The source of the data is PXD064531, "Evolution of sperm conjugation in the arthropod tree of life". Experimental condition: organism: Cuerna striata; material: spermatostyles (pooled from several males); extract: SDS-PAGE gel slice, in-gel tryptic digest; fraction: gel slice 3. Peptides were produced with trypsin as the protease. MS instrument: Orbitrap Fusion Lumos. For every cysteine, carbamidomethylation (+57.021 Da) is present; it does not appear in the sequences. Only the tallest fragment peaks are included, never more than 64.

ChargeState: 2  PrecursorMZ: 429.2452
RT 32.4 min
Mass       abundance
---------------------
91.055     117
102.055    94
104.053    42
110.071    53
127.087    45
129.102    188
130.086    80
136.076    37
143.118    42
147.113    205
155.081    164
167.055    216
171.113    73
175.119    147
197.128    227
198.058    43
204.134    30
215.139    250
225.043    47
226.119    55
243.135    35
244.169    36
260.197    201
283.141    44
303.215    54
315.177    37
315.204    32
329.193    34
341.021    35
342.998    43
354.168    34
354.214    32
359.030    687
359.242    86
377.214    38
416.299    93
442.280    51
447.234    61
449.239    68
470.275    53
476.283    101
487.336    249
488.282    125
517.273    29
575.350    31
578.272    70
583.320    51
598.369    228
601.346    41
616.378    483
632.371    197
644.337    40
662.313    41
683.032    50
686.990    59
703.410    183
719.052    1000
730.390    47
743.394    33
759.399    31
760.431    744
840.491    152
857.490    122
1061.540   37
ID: PGAGVVTTR (prob. 0.99)
Calculated monoisotopic mass: 856.4767 Da
Backbone bonds with an ion: 7 of 8
Measured neutral mass: 856.476 Da
What each peak is: a2 = 127.087; b2 = 155.081; y1 = 175.119; b3 = 226.119; b4 = 283.141; y3 = 377.214; y4 = 476.283; y5 = 575.350; y6 = 632.371; y7 = 703.410; y8 = 760.431; p = 857.490